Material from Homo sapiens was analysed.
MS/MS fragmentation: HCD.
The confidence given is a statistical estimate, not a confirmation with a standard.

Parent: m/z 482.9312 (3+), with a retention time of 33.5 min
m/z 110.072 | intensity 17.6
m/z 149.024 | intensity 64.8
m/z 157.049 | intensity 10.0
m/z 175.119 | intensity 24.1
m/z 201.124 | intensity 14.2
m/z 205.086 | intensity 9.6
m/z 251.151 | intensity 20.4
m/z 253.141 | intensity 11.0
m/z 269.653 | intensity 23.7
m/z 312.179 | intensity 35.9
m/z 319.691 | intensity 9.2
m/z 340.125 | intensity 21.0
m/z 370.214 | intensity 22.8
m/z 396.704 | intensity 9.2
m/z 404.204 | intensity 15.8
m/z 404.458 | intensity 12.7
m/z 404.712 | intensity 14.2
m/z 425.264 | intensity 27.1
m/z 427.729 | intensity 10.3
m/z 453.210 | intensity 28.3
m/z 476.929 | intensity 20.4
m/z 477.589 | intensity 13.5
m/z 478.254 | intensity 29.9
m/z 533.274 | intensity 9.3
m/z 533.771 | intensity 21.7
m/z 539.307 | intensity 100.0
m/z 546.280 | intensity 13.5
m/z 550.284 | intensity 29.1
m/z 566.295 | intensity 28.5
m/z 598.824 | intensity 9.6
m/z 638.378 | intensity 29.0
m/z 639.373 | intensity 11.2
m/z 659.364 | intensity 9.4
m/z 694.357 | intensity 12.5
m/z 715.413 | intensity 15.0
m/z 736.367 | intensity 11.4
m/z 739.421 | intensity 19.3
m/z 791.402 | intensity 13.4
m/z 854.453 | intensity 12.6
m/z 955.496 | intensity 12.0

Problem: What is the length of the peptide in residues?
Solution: It contains 12 residues.

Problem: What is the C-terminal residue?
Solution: R, that is, arginine.

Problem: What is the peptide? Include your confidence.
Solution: HLIQTDTVNLHR (99%)

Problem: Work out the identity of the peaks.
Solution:
- y1, 175.119
- y2, 312.179
- y3, 425.264
- y4, 539.307
- y5, 638.378
- y5^2, 319.691
- y6, 739.421
- y6^2, 370.214
- y7, 854.453
- y7^2, 427.729
- y8, 955.496
- y8^2, 478.254
- y10^2, 598.824
- b2, 251.151
- y9-H2O^2, 533.274
- y9-NH3^2, 533.771
- b7-H2O, 791.402
- b7-NH3^2, 396.704
- precursor-H2O^3, 476.929
- TV internal, 201.124
- H immonium, 110.072

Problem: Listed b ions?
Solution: b2.

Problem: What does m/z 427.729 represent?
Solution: m/z 427.729 = y7^2; the last 7 residues (DTVNLHR), charge 2+.

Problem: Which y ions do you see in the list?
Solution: y1, y2, y3, y4, y5, y6, y7, y8 and y10.